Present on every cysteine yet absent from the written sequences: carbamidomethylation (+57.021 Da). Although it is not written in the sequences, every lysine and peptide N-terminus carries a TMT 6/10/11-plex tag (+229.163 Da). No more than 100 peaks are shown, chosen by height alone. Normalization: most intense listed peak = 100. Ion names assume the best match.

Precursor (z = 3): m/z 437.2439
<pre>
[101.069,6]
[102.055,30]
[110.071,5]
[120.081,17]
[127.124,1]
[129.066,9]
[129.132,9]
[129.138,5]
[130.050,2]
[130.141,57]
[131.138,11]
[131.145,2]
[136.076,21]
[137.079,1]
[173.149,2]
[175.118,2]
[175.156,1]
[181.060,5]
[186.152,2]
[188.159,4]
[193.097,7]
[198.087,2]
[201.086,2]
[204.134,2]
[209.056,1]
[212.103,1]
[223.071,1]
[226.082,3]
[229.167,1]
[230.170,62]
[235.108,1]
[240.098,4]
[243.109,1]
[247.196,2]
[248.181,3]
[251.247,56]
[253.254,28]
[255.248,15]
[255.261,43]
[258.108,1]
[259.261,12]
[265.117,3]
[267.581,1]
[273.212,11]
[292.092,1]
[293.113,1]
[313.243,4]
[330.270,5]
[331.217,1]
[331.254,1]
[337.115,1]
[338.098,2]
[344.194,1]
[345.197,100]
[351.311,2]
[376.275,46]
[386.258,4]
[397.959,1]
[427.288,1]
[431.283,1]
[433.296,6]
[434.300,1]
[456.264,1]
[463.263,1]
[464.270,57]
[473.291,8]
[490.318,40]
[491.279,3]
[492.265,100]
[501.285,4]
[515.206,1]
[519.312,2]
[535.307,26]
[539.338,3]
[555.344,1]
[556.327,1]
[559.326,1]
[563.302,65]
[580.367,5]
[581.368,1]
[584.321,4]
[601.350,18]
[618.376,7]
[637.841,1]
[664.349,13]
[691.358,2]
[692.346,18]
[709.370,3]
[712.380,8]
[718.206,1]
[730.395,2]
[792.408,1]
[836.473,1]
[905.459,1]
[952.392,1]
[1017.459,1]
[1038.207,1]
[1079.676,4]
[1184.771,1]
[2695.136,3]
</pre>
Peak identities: 376.275 [y1]; 490.318 [y2]; 618.376 [y3]; 345.197 [b1]; 492.265 [b2]; 563.302 [b3]; 692.346 [b4]; 473.291 [y2-NH3]; 601.350 [y3-NH3]; 730.395 [y4-NH3]; 464.270 [a2]; 535.307 [a3]; 664.349 [a4]; 201.086 [internal-AE]; 240.098 [internal-EQ-H2O]; 243.109 [internal-QN]; 258.108 [internal-EQ]; 101.069 [imm Q]; 102.055 [imm E]; 120.081 [imm F]; 230.170 [whole tag]; 127.124 [reporter]; 129.132 [reporter]; 129.138 [reporter]; 130.141 [reporter]; 131.138 [reporter]; 131.145 [reporter]
Assignment: DFAEQNK (confidence 0.98)
Mods: only the fixed ones
Share of listed intensity explained: 68%
Cleavages seen: 6 of 6
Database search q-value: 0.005
Taxon: Mytilus galloprovincialis
Observed mass: 1308.710 Da
Residues the ladder does not order: none

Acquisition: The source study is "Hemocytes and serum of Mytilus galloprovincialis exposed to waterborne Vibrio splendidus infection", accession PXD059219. The sample comes from Mytilus galloprovincialis. Sample details: run type: fraction series; material: hemocytes; tmt mix: 5 control and 5 Vibrio splendidus infected pools; fraction: high pH fraction 3. Protease for the digest: trypsin. Mass spectrometer: LTQ Orbitrap Elite.